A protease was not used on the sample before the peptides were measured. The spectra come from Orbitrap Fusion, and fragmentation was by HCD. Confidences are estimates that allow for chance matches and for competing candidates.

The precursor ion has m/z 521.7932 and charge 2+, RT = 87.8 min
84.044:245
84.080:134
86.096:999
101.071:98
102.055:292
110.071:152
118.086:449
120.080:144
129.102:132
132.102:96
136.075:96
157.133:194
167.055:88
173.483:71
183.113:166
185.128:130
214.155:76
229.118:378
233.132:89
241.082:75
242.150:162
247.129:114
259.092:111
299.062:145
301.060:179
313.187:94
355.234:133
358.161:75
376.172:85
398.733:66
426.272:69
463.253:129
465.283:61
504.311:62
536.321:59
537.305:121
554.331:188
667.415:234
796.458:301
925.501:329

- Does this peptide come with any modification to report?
  No reportable modification.

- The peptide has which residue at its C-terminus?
  Valine, symbol V.

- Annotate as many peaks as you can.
  Imm-L/I: 86.096
y1: 118.086
y2-H2O: 229.118
b8: 925.501
b7: 796.458
Imm-E: 102.055
Imm-E-H2O: 84.044
b6: 667.415
internal AL-CO: 157.133
b5: 554.331
b2: 242.150
b3: 355.234
internal AL: 185.128
b5-NH3: 537.305
y2: 247.129
internal EE: 259.092
a1: 101.071
internal IQA: 313.187
y3: 376.172
a2: 214.155
y3-H2O: 358.161
internal EE-H2O: 241.082
internal LIQA: 426.272
b4-H2O: 465.283
b5-H2O: 536.321

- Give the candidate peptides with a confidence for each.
  QLIQALEEV
Estimated confidence: secure
Lower-ranked matches: n/a

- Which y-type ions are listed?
  y1, y2 and y3.

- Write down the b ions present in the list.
  b2, b3, b5, b6, b7 and b8.